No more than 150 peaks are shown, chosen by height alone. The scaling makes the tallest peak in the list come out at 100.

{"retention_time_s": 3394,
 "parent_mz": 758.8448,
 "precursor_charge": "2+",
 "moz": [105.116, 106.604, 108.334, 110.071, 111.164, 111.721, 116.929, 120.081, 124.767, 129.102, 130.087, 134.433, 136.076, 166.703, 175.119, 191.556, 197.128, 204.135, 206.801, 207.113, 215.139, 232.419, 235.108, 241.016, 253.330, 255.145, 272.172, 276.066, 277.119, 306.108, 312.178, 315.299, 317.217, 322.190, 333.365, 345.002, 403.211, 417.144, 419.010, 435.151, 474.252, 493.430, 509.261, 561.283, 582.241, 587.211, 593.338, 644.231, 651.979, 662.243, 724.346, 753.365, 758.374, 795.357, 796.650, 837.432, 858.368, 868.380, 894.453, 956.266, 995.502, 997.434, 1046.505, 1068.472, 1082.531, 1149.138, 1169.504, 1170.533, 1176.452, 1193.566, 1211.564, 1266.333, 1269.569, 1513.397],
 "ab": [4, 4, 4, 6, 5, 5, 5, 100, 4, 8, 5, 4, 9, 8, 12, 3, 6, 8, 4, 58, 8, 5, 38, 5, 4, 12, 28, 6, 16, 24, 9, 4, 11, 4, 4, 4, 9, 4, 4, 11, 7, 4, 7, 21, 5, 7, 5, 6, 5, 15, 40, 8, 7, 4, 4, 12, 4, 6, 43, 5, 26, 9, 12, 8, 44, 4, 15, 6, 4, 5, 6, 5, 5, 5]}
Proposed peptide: [+43.0058]-DFESTGLYSAMPR, probability 99%
Mass error: +5.7 ppm; Intensity explained: 53%; Bonds covered: 11 of 12; Protein: Glycine amidinotransferase, mitochondrial (GATM, P50440); Position in protein: 157-169; Neutral mass: 1515.675 Da; Residues whose order the peaks leave open: D1-F2
Peak identities: 120.081 [immonium F] | 136.076 [immonium Y] | 175.119 [y1+] | 255.145 [y2-NH3+] | 272.172 [y2+] | 277.119 [internal FE] | 306.108 [b2+] | 403.211 [y3+] | 417.144 [b3-H2O+] | 435.151 [b3+] | 474.252 [y4+] | 561.283 [y5+] | 662.243 [b6-H2O+] | 724.346 [y6+] | 837.432 [y7+] | 894.453 [y8+] | 995.502 [y9+] | 1082.531 [y10+] | 1193.566 [y11-H2O+] | 1211.564 [y11+]

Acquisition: Organism(s): Homo sapiens. Recorded for this sample: clinical group: histologically normal; time: adult; material: kidney; extract: basic reversed-phase peptide fractionation; method: basic reversed-phase fractionation, LTQ Orbitrap Velos; fraction: 09. Peptides were fragmented with HCD.